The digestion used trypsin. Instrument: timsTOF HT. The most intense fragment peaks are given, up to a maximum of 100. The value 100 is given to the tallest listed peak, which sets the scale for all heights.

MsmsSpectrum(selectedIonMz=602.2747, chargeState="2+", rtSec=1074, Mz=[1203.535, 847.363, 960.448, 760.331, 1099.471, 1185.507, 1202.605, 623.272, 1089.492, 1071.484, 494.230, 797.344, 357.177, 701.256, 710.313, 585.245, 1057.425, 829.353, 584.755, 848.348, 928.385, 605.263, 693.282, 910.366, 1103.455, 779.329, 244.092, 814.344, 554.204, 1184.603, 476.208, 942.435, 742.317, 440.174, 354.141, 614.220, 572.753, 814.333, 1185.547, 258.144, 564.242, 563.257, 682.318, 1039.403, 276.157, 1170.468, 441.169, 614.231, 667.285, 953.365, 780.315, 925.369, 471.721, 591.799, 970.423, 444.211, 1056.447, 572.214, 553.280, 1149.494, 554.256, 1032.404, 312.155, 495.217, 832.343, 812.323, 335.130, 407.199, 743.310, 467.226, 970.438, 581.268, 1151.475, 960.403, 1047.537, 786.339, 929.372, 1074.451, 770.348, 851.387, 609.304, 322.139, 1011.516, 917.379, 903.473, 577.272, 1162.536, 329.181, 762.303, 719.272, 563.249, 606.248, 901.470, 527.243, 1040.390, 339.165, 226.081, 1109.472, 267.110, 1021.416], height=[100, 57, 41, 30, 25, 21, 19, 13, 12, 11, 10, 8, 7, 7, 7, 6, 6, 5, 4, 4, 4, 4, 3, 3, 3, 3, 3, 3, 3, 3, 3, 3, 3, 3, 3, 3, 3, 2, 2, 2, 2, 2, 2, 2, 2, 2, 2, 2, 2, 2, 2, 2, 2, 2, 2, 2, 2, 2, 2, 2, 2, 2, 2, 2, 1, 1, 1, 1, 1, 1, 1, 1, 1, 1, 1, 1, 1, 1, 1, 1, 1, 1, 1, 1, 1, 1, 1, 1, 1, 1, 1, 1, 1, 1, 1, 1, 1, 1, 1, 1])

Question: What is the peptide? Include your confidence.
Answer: NELSHQ(+0.98)SMEK (0.99)

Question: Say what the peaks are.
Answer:
* 226.081 = b2-H2O
* 244.092 = b2
* 258.144 = y2-H2O
* 267.110 = internal HQ(+0.98)
* 276.157 = y2
* 329.181 = a3
* 339.165 = b3-H2O
* 354.141 = internal SHQ(+0.98)
* 357.177 = b3
* 407.199 = y3
* 444.211 = b4
* 467.226 = internal ELSH
* 471.721 = y8-H2O++
* 494.230 = y4
* 563.257 = b5-H2O
* 564.242 = b5-NH3
* 581.268 = b5
* 605.263 = y5-H2O
* 606.248 = y5-NH3
* 623.272 = y5
* 682.318 = a6
* 693.282 = b6-NH3
* 710.313 = b6
* 742.317 = y6-H2O
* 743.310 = y6-NH3
* 760.331 = y6
* 779.329 = b7-H2O
* 780.315 = b7-NH3
* 797.344 = b7
* 829.353 = y7-H2O
* 847.363 = y7
* 910.366 = b8-H2O
* 928.385 = b8
* 942.435 = y8-H2O
* 960.448 = y8
* 1057.425 = b9
* 1071.484 = y9-H2O
* 1089.492 = y9
* 1203.535 = parent

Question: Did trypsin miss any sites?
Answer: None.

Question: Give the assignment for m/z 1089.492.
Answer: For m/z 1089.492, the assignment is y9: the last 9 residues (ELSHQSMEK), charge 1+.

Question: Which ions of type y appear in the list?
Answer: y2, y3, y4, y5, y6, y7, y8 and y9.